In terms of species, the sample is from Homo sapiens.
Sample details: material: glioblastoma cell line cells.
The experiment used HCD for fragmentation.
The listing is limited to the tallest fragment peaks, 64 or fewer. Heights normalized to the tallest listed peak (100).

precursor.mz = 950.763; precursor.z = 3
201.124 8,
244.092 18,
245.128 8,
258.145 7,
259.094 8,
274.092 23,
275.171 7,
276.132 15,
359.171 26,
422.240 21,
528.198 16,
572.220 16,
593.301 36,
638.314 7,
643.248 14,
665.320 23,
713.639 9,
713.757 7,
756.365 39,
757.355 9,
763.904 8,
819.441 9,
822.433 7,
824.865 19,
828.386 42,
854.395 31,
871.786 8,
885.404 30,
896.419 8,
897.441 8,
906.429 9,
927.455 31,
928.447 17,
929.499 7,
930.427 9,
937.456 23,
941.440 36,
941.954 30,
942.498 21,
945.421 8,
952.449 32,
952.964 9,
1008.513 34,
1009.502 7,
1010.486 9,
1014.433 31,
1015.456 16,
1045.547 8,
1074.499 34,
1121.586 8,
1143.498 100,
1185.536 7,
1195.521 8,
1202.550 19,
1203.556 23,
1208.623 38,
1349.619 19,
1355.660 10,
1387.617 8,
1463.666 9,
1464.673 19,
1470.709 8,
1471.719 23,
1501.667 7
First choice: HLNDIYEEEPFNFQM[Oxidation]VYNEFQK
Chance of being right: 99%
Other candidates: nothing close
PTMs: oxidation on M15
Formula: C130H180N30O41S
Intensity explained: 51%
From protein: Origin recognition complex subunit 4 (ORC4, O43929)
Location: 334-355
Organism: Homo sapiens
Residues whose order the peaks leave open: H1-I5, P10-F11, N18-E19, Q21-K22
Assigned peaks: 1143.498 = b9, 828.386 = y6, 756.365 = b6, 593.301 = b5, 1074.499 = y8, 927.455 = y7, 854.395 = y13^2+, 885.404 = b7, 359.171 = int PFN, 1203.556 = y9 isotope, 665.320 = y5, 422.240 = y3, 1202.550 = y9, 1349.619 = y10, 824.865 = b13^2+, 244.092 = int NE, 276.132 = int FQ, 1463.666 = y11, 1387.617 = b11, 259.094 = int EE, 245.128 = int PF, 258.145 = y2-NH3, 1501.667 = b12, 1185.536 = y9-NH3, 275.171 = y2